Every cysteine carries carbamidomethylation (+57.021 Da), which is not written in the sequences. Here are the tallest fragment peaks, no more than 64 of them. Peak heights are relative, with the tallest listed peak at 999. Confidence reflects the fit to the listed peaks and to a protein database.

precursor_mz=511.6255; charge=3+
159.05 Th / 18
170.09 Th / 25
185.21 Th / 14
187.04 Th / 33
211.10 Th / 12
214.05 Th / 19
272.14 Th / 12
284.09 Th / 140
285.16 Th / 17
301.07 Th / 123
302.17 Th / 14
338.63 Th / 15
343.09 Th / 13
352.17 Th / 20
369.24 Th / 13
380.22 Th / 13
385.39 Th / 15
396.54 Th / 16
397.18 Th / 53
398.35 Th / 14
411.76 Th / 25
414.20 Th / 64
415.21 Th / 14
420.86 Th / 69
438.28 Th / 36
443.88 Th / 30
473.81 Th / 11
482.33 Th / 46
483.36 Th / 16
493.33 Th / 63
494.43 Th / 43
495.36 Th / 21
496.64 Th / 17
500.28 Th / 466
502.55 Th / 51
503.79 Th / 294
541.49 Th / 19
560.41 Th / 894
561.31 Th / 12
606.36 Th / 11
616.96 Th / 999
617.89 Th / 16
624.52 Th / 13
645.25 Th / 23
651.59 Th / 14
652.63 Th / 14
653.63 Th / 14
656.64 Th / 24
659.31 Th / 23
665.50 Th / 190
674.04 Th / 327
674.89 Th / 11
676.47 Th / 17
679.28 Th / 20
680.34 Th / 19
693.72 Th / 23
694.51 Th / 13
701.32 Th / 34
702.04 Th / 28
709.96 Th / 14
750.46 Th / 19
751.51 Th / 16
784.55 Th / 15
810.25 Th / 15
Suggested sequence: WNIIR(+10.01)PPFNVTR(+10.01) [very high]
PTMs: a heavy SILAC label on R5 and a heavy SILAC label on R12; Chemical formula: C59[13C]12H109N13[15N]8O16; Calculated monoisotopic mass: 1531.8527 Da; Intensity explained: 65%; Protein match: Histidinol-phosphate aminotransferase (hisC, A6QF32); Position in protein: 243-254; Species: Staphylococcus aureus; Order not fixed by the main ion series: P6-R12
Annotated peaks:
  616.96 y10++
  560.41 y9++
  674.04 y11++
  503.79 y8++
  284.09 b2-NH3
  301.07 b2
  420.86 y7++
  414.20 b3
  397.18 b3-NH3
  482.33 y4-NH3
  483.36 y4-NH3 isotope
  398.35 b3-NH3 isotope
  415.21 b3 isotope

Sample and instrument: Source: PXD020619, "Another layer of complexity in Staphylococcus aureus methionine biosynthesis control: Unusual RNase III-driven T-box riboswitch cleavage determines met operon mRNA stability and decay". The sample under study is from Staphylococcus aureus subsp. aureus str. Newman. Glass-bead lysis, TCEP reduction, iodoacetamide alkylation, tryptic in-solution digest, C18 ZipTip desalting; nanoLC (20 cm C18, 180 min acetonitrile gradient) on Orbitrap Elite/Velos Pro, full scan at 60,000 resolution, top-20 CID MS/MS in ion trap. Cleaved with trypsin. Frag. method: CID. Fragment tolerance: 0.5 m/z.